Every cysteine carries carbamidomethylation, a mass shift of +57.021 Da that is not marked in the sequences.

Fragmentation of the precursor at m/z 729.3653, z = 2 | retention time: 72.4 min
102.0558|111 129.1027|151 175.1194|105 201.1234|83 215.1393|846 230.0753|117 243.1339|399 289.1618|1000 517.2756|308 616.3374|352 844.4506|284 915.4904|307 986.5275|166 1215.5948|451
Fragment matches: y1 +R at 175.1194, y3 +GG at 289.1618, y5 +ID at 517.2756, y6 +V at 616.3374, y8 +DI at 844.4506, y9 +A at 915.4904, y10 +A at 986.5275, y13 +GGD at 1215.5948, b2 +LE at 243.1339, a2 at 215.1393, internal GGD at 230.0753, Imm-E at 102.0558
Call: LEGGDAADIVIDGGR [almost certain]
PTMs: none | Calculated monoisotopic mass: 1456.7158 Da | Precursor error: +0.2 ppm | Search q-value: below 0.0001 | Order taken from the database: L1-E2, G3-D5, D8-I9, I11-D12

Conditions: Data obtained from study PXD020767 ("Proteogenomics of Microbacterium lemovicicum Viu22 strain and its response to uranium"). The sample analysed here came from Microbacterium sp. LEw-1055. Sample conditions: strain: Viu22. Digested with trypsin. Spectra were acquired on Q Exactive HF.